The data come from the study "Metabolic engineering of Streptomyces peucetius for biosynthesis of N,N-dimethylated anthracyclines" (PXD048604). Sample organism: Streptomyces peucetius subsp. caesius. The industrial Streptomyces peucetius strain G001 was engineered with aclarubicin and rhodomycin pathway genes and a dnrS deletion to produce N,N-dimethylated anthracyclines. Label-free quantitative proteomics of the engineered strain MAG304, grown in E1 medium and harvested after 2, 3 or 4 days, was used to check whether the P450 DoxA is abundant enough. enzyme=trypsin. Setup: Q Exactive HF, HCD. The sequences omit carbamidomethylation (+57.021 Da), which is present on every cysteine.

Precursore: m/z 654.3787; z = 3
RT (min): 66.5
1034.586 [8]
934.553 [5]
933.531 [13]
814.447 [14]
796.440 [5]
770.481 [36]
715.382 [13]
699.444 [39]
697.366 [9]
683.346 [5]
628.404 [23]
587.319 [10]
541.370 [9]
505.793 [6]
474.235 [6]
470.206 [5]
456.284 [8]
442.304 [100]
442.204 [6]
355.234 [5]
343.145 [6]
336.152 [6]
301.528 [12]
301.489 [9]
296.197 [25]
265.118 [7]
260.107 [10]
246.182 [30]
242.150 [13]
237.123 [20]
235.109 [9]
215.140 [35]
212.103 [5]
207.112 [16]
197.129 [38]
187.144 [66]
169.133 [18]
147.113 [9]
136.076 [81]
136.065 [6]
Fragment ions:
ion	m/z
y1 +K	147.113
y2 +V	246.182
y4 +PV	442.304
y5 +V	541.370
y6 +S	628.404
y7 +A	699.444
y8 +A	770.481
y9 +Y	933.531
y10 +T	1034.586
b2 +TL	215.140
b4 +LQ	456.284
b5 +M	587.319
b7 +GA	715.382
b8 +V	814.447
b2-H2O	197.129
b7-H2O	697.366
b8-H2O	796.440
a2	187.144
int YA-CO	207.112
int YA	235.109
int TY-CO	237.123
int LQ	242.150
int QM	260.107
int TY	265.118
int VPV	296.197
int LLQ	355.234
Imm-Y	136.076
Best match: TLLQMGAVLTYAASVPVVK
Reliability: very strong
Precursor mass error: +3.8 ppm; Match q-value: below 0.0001; Organism: Streptomyces peucetius; Measured neutral mass: 1960.114 Da